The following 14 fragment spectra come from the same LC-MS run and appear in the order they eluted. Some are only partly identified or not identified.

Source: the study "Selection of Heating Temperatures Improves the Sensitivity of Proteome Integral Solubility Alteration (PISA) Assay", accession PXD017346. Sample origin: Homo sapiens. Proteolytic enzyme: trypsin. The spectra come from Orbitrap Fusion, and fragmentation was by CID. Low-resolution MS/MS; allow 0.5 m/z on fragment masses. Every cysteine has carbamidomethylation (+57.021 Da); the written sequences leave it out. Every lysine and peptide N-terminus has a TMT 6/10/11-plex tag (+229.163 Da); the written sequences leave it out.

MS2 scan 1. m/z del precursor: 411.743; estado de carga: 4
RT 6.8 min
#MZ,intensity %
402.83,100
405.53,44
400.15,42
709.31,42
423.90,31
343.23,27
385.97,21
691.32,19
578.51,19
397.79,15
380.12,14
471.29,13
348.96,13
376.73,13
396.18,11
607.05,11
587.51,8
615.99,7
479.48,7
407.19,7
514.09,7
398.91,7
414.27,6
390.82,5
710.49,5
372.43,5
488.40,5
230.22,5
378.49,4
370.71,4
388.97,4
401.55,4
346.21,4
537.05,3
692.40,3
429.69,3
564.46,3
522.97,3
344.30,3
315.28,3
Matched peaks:
315.28 a1
343.23 b1
348.96 y7+++
396.18 b2-H2O
400.15 b6++
414.27 b2
423.90 y5++
471.29 b3
479.48 y6++
522.97 y7++
578.51 y8-H2O++
587.51 y8++
607.05 y9-H2O++
615.99 y9++
Match: LAGESE[Dehydrated]SNLRK
Reliability: about even, 40%
Other candidates: LAGES[Dehydrated]ESNLRK, less likely, 30%; LAGESES[Dehydrated]NLRK, less likely, 10%; LAGE[Dehydrated]SESNLRK, less likely, 5%
Taxon: Homo sapiens

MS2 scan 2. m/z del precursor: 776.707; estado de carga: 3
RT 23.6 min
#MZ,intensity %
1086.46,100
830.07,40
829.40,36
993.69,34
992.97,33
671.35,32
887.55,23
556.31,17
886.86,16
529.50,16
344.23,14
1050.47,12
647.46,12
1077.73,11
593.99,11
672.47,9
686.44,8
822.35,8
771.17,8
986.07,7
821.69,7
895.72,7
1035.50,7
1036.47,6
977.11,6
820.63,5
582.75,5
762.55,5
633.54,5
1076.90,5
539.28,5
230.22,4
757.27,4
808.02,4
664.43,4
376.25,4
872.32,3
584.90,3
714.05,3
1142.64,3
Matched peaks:
344.23 b1
376.25 y1
556.31 b3
647.46 b9++
671.35 b4
672.47 b4 isotope
686.44 y3
757.27 b11++
829.40 y11++
886.86 y12++ or b13-H2O++
977.11 b14++
992.97 y14++
1035.50 y6
Match: NPDDITQEEYGEFYK and a sodium ion in place of a proton (+21.982 Da), position not fixed by the fragments
Reliability: highly likely, 90%
Taxon: Homo sapiens

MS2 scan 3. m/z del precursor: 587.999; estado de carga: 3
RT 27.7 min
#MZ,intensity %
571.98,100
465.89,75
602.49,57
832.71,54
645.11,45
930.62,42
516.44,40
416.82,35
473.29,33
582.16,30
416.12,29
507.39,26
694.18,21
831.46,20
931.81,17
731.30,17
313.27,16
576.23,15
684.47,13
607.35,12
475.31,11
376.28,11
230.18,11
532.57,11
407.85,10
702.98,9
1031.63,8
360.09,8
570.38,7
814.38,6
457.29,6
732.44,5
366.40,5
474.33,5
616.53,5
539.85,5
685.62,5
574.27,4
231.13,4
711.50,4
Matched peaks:
366.40 y4++
376.28 y1
416.12 b6++
465.89 b7++
473.29 y2
474.33 y2 isotope
507.39 b8-H2O++
516.44 b8++
539.85 y7++
570.38 b4
571.98 b9-H2O++
582.16 precursor-H2O+++
602.49 y3
684.47 b5
685.62 b5 isotope
694.18 b11++
731.30 y4
732.44 y4 isotope
831.46 b6
832.71 y5
930.62 b7
931.81 b7 isotope
1031.63 b8
Match: GVAINFVTEED[Dehydrated]K
Reliability: highly likely, 85%
Monoisotopic mass: 1760.9714 Da | Cleavages seen: 8 of 11 | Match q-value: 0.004 | Taxon: Homo sapiens | Order taken from the database: G1-I4

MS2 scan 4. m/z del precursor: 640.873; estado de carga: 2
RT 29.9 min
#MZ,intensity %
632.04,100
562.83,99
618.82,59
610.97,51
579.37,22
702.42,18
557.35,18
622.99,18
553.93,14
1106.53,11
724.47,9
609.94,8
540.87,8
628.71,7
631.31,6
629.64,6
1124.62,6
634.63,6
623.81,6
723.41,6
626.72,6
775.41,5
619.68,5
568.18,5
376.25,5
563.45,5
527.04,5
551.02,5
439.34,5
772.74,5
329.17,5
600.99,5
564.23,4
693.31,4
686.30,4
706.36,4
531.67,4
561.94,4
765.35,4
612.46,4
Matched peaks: no assignments
Match: no reliable match

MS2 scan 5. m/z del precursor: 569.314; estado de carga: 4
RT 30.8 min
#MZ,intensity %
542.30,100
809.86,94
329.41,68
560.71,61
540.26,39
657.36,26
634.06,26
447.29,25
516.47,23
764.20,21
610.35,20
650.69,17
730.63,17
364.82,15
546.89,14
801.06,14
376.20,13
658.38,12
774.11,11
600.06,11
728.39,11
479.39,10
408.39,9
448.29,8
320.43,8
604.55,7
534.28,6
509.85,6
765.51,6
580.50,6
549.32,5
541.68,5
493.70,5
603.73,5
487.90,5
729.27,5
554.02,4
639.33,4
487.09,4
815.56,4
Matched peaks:
329.41 y4++
364.82 y5++
376.20 y1
447.29 y2
448.29 y2 isotope
479.39 b7++
542.30 y3-H2O
657.36 y4
658.38 y4 isotope
728.39 y5
729.27 y5 isotope
774.11 b12++ or y12-H2O++
809.86 b13++
Match: IIS[Dehydrated]NASCTTNCLAPLAK
Reliability: about even, 50%
Other candidates: IISNASCTT[Dehydrated]NCLAPLAK, less likely, 20%; IISNASCT[Dehydrated]TNCLAPLAK, less likely, 10%

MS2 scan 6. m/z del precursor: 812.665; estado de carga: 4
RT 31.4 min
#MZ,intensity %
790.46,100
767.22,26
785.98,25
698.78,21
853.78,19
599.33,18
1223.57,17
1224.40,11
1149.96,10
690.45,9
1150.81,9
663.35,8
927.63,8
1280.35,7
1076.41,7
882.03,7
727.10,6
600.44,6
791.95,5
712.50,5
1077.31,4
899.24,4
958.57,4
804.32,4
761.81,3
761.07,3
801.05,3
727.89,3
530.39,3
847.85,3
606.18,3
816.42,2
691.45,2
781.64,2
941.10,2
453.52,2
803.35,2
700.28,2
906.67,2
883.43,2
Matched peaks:
453.52 b7++
530.39 y3
690.45 y4
691.45 y4 isotope
698.78 b12++
727.10 b13++
767.22 b14-NH3++
803.35 y5
1149.96 b21++
1223.57 b22++
Match: HTGPGILSM[Oxidation]ANAGPNTNGSQFFICT[Dehydrated]AK
Reliability: less likely, 35%

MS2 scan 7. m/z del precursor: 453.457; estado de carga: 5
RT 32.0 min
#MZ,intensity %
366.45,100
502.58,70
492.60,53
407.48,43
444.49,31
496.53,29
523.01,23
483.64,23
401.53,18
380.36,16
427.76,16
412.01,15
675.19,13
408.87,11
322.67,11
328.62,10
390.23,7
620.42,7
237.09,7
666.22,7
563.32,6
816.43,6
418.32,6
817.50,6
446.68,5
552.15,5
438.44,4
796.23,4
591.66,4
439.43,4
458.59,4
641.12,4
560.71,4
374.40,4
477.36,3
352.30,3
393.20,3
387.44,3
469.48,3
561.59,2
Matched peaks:
380.36 b5++
390.23 y3
393.20 b1
407.48 y10+++
408.87 b6++
483.64 y12+++
492.60 y8++ or b2
502.58 y13+++
523.01 b8++
560.71 y9++
563.32 b3
641.12 b10++
675.19 y11++
816.43 b6
Match: YVAT[Dehydrated]LGVEVHPLVFHTNR
Reliability: highly likely, 85%
Monoisotopic mass: 2262.2476 Da | Cleavages seen: 9 of 17 | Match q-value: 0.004 | Taxon: Homo sapiens | Order taken from the database: V2-A3, T4-L5, P11-H15, T16-R18

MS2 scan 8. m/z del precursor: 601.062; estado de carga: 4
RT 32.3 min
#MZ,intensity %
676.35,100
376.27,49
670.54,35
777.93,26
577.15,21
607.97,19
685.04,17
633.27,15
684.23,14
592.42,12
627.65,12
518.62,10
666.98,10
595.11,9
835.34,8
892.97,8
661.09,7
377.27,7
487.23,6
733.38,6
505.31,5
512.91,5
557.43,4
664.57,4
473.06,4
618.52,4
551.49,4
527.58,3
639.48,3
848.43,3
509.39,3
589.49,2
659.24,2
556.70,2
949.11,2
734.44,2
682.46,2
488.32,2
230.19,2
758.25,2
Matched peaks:
376.27 y1
377.27 y1 isotope
487.23 y2-H2O
488.32 y2-H2O isotope
505.31 y2
557.43 y12+++
577.15 b8++
627.65 b9++
670.54 y15+++
684.23 b10++
733.38 y4
734.44 y4 isotope
835.34 y12++ or b12++
848.43 y5
Match: YPIEHGIITNWDD[Dehydrated]MEK
Reliability: about even, 60%
Other candidates: YPIEHGIITNWD[Dehydrated]DMEK, less likely, 20%; YPIEHGIITNWDDME[Dehydrated]K, less likely, 5%

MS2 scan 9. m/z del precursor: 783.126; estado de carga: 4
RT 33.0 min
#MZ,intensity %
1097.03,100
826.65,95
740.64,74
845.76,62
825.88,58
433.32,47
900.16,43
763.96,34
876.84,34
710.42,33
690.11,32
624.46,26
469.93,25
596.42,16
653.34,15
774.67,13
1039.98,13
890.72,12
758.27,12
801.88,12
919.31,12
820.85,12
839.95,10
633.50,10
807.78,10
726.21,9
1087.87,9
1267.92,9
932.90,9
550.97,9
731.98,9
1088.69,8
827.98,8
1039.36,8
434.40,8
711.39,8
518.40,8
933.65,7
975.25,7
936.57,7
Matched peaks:
433.32 y2
434.40 y2 isotope
469.93 y7++
596.42 y3
653.34 y4
690.11 b10++
710.42 y5
711.39 y5 isotope
740.64 b11++
825.88 y13++
876.84 y14++
932.90 y15++
933.65 b14++
936.57 b6
975.25 b15++
1267.92 b21++
Match: EVYEGEVTELTPCET[Dehydrated]ENPMGGYGK
Reliability: less likely, 25%
Other candidates: EVYEGEVTELTPCETE[Dehydrated]NPMGGYGK, less likely, 5%; EVYEGEVTELTPCE[Dehydrated]TENPMGGYGK, less likely, 5%

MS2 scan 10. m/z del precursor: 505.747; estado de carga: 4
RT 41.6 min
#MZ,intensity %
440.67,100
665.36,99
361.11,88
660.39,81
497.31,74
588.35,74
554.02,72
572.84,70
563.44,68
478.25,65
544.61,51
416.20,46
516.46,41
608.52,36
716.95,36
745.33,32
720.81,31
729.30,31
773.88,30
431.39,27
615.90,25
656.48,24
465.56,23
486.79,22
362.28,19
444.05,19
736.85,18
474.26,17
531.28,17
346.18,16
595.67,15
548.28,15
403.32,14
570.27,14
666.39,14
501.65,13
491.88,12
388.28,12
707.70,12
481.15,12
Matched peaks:
361.11 y3
362.28 y3 isotope
388.28 a2
416.20 b2
474.26 y4
531.28 y5
563.44 b3
570.27 y6-H2O
572.84 y10++
588.35 y6
608.52 y11++
660.39 b9++
665.36 y12++
716.95 b10++
729.30 y13++
745.33 b11++
773.88 b12++
Match: DAFQNAYLELGGLGER and a calcium ion in place of two protons (+37.947 Da), position not fixed by the fragments
Reliability: highly likely, 90%
Taxon: Homo sapiens

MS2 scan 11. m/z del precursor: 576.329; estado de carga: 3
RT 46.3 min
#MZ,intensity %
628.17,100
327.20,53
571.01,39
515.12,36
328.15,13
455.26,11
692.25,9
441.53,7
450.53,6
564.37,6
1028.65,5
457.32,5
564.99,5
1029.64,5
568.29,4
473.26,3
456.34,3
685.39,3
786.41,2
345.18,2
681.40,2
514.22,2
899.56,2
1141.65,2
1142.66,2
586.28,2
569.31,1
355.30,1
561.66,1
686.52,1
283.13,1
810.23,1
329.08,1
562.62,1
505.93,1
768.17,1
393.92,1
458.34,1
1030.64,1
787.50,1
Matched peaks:
327.20 y3-H2O
345.18 y3
450.53 b6++
455.26 y4-H2O
456.34 y4-H2O isotope
457.32 b2
458.34 b2 isotope
473.26 y4
515.12 b7++
568.29 y5-H2O
569.31 y5-H2O isotope
628.17 b9++
681.40 y6-H2O
685.39 b4
686.52 b4 isotope
692.25 b10++ or y12++
786.41 b5
787.50 b5 isotope
899.56 b6
1028.65 b7
1141.65 b8
Match: NIPMTLELLQST[Dehydrated]R
Reliability: about even, 50%
Other candidates: NIPMTLELLQS[Dehydrated]TR, less likely, 35%
Taxon: Homo sapiens

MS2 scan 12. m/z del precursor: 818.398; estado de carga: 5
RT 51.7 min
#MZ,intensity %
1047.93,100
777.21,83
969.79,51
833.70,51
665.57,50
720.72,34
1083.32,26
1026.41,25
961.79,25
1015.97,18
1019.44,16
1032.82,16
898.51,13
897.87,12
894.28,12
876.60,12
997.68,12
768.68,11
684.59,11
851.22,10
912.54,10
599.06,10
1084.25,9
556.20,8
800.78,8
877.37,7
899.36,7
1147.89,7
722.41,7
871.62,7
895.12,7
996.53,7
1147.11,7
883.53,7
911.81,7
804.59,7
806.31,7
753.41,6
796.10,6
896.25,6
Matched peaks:
665.57 y20+++
720.72 y11++
777.21 y13++
876.60 b12++
969.79 y19++
1019.44 b17++
1026.41 y21++
1047.93 b18++
1083.32 y23++
Match: RLKTDNAGDQHGGGGGGGGGAGAAGGGGGGENYDDPHK and a sodium ion in place of a proton (+21.982 Da), position not fixed by the fragments
Reliability: less likely, 35%

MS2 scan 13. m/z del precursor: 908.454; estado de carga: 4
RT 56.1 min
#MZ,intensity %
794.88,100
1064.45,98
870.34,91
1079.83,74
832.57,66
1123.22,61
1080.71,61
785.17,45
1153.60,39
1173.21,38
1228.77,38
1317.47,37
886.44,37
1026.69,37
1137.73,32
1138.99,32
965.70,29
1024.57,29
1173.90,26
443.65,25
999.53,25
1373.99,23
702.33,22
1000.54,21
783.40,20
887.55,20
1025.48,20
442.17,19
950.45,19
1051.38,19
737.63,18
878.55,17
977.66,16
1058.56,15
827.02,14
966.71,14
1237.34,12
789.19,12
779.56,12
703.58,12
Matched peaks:
442.17 y4
702.33 b5
783.40 y7
886.44 b7
887.55 b7 isotope
965.70 b15++
977.66 y17++
999.53 b8
1024.57 y9
1025.48 y9 isotope
1051.38 y18++
1079.83 y19++
1137.73 y10
Match: ETGANLAICQWGFDDEANHLLLQNNLPAVR, carrying a sodium ion in place of a proton (+21.982 Da) at an undetermined site
Reliability: about even, 40%

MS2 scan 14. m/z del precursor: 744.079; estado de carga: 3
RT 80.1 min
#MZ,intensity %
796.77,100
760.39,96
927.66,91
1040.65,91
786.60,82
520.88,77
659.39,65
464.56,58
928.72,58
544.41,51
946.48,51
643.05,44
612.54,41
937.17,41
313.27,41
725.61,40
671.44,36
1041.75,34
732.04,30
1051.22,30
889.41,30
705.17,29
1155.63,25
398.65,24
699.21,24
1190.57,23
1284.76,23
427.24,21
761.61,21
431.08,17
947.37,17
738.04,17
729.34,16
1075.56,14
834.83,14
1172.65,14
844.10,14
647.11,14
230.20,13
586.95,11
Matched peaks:
520.88 b8++
544.41 y2-H2O
586.95 y8-H2O++
612.54 b4
643.05 b10++
659.39 y3
671.44 b11++
725.61 b5
738.04 precursor-H2O+++
760.39 y4
786.60 b13++
796.77 b6
834.83 b14++
889.41 y5
927.66 b7
928.72 b7 isotope
946.48 y6
947.37 y6 isotope
1040.65 b8
1041.75 b8 isotope
1075.56 y7
1155.63 b9
1190.57 y8
1284.76 b10
Match: VLGILAMIDEGETD[Dehydrated]WK
Reliability: about even, 55%